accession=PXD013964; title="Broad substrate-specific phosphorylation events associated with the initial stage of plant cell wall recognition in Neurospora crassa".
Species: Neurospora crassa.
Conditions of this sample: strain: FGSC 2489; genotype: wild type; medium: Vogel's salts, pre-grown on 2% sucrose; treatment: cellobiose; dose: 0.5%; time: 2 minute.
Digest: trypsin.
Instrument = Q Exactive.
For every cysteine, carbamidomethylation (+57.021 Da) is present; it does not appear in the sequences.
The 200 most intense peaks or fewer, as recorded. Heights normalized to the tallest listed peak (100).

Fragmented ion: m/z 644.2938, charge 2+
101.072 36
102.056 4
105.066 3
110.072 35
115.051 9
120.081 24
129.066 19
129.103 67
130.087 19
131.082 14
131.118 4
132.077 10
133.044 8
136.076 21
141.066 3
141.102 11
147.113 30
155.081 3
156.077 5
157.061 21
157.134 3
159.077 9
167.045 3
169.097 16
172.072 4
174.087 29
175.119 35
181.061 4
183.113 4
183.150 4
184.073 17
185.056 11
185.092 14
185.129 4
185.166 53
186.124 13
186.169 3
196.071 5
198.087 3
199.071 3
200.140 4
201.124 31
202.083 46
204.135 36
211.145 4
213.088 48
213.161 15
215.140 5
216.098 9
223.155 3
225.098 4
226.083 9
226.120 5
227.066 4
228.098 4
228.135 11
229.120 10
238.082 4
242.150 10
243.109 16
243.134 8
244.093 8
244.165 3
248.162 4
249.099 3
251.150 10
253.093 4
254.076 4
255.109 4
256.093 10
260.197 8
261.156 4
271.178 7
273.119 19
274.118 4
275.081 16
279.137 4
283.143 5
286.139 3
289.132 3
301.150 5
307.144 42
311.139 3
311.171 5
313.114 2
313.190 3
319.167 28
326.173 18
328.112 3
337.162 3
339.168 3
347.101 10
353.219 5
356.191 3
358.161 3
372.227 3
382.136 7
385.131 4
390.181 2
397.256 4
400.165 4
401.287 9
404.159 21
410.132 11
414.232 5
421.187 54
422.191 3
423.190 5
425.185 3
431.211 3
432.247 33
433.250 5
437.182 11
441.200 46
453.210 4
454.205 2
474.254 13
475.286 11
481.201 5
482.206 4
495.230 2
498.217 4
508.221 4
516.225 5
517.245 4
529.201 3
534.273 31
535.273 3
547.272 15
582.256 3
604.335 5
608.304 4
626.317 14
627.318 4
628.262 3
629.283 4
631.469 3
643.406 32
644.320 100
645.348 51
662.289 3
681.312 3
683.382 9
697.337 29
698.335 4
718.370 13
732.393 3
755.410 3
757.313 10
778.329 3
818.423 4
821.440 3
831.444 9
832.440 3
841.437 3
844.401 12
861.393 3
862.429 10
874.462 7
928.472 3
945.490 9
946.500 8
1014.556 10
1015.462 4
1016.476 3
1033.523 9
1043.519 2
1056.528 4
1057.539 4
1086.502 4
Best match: NSAGNFYINCK
How sure: confident
Mass error: +1.3 ppm
Explained intensity: 30%
Bond coverage: 8 of 10
From protein: Multifunctional fusion protein (NCU03076, Q7SDT4)
Protein positions: 535-545
Organism: Neurospora crassa
Assigned peaks:
y1-H2O	129.10
y3	421.19
b2	202.08
y2	307.14
y4	534.27
y1	147.11
a2	174.09
y5	697.34
imm(F)	120.08
y3-NH3	404.16
imm(Y)	136.08
y1-NH3	130.09
b3	273.12
b2-H2O	184.07
internal AGN	243.11
y6	844.40
b2-NH3	185.06
b3-NH3	256.09
internal SAG	216.10
imm(C(cam))	133.04
y9	1086.50
y4-NH3	517.25
y8	1015.46
y5 isotope	698.34
internal GNFY	482.21
b3-H2O	255.11
y4 isotope	535.27
y2-H2O	289.13
y3 isotope	422.19
internal SAG-H2O	198.09
internal NFY	425.19
internal AGNF	390.18
b4-NH3	313.11